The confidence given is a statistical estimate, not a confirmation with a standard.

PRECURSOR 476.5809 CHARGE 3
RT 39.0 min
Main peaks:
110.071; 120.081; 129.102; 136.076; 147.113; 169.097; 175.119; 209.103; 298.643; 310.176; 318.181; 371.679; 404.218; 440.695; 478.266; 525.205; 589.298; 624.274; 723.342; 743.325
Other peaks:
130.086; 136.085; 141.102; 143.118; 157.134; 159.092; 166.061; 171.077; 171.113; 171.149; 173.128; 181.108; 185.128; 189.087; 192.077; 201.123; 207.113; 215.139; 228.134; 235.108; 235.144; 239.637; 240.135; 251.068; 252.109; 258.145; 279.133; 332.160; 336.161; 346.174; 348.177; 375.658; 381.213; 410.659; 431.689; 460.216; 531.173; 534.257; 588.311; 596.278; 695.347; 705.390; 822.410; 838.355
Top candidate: SENHGVVVQPAYK
Confidence: 0.99
Modifications: none | Formula: C63H98N18O20 | Theoretical neutral mass: 1426.7205 Da | Error: +0.3 ppm | Share of listed intensity explained: 56% | Backbone bonds with an ion: 8 of 12 | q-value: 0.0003 | Taxon: Bos taurus | Termini: one end was not made by the enzyme
Interpreted peaks: 147.113 = y1, 310.176 = y2, 381.213 = y3, 478.266 = y4, 239.637 = y4++, 705.390 = y6, 525.205 = b5, 624.274 = b6, 723.342 = b7, 822.410 = b8, 129.102 = y1-H2O, 130.086 = y1-NH3, 589.298 = y5-NH3, 189.087 = a2, 596.278 = a6, 695.347 = a7, 141.102 = internal PA-CO, 169.097 = internal PA, 207.113 = internal AY-CO, 228.134 = internal VQ, 235.108 = internal AY, 252.109 = internal NH, 332.160 = internal PAY, 460.216 = internal QPAY, 110.071 = immonium H, 136.076 = immonium Y

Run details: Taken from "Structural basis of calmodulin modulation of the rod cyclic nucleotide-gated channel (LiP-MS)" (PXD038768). The analysed material came from Bos taurus. Recorded for this sample: material: rod outer segment membranes. The sample was digested using trypsin. Instrument: Orbitrap Exploris 480 (fragmentation by HCD).